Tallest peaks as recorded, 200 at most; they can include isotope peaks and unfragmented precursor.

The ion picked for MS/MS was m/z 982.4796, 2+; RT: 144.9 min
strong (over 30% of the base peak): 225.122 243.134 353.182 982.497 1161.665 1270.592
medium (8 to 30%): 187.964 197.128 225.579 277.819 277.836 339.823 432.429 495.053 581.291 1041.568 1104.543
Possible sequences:
1) [Gln->pyro-Glu]-QLQLDIGTSADLYQNSSK: 60%
Measured neutral mass: 1962.945 Da
Matched peaks: a2 at 197.128 | b2 at 225.122 | b3 at 353.182 | b5 at 581.291 | y12 at 1270.592

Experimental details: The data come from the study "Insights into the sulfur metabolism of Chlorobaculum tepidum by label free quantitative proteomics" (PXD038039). Taxonomy: Chlorobaculum tepidum TLS. Conditions of this sample: material: whole cell lysate; time: 40 hours post incubation. Digestion protease: trypsin. Fragmentation used: HCD.